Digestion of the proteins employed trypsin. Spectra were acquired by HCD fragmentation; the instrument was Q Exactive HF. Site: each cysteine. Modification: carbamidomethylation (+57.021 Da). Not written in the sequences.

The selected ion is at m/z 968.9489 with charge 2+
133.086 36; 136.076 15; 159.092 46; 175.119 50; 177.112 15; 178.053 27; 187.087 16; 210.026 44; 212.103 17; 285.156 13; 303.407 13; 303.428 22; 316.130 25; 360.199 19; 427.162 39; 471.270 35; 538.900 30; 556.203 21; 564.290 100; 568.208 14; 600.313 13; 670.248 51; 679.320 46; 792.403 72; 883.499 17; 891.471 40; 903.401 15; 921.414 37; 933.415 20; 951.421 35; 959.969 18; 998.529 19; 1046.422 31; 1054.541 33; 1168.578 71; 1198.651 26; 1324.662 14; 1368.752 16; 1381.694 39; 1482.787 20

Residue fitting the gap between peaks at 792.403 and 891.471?
Peak-to-peak difference 99.068; matches valine (V), residue mass 99.068.

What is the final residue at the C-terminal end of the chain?
The residue is arginine (R).

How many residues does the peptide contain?
17 amino acid residues.

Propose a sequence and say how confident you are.
(-17.03)-QEWEGGVNYVIDGFNAR
Confidence in the match: 0.99

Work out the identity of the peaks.
Imm-Y (136.076) | Imm-W (159.092) | y1 (175.119) | int(EW) (316.130) | y3 (360.199) | b3 (427.162) | b4 (556.203) | y5 (564.290) | b6 (670.248) | y6 (679.320) | y7 (792.403) | y8 (891.471) | b9 (1046.422) | y9 (1054.541) | y10 (1168.578) | y12 (1324.662) | y13 (1381.694)